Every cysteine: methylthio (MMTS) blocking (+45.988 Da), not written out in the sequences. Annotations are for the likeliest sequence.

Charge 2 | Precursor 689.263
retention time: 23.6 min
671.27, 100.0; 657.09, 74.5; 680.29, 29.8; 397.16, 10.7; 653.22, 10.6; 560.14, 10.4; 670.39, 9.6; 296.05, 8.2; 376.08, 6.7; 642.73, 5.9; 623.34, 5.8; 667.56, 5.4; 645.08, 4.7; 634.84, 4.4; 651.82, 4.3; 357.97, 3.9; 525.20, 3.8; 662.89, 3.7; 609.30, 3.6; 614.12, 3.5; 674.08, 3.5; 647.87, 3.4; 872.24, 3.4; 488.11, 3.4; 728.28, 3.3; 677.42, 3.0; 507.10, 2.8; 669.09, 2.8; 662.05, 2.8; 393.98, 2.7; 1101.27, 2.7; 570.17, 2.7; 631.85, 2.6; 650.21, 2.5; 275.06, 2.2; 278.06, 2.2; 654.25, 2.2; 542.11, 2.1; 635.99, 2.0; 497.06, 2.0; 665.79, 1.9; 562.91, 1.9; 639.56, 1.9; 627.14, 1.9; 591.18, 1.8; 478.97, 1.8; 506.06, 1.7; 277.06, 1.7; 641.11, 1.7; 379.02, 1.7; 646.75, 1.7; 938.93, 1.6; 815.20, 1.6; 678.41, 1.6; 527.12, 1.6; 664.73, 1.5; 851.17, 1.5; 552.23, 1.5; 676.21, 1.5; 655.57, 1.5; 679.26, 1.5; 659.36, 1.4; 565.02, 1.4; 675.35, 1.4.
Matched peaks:
| m/z | ion |
|---|---|
| 488.11 | b7-H2O |
| 614.12 | y7 |
| 650.21 | b9 |
| 653.22 | y8-H2O |
| 654.25 | y8-H2O 13C |
| 671.27 | y8 |
| 680.29 | precursor-H2O 2+ |
| 728.28 | y9 |
| 872.24 | y11 |
| 1101.27 | b14 |
Sequences that fit: {"GGGGGGYGSGGSSYGSGG": "more likely than not"}
Neutral mass: 1376.511 Da

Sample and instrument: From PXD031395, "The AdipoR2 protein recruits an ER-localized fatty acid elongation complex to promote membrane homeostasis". The study's record names Caenorhabditis elegans and Homo sapiens. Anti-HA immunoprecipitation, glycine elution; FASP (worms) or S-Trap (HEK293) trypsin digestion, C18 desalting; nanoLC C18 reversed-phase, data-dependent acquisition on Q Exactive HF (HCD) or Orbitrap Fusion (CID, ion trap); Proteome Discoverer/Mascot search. Conditions of this sample: material: whole worms; extract: anti-HA immunoprecipitate; method: Orbitrap Fusion, CID ion trap. The protease here was trypsin. Fragmentation by CID. Fragments were measured at unit resolution, so match them within 0.5 m/z.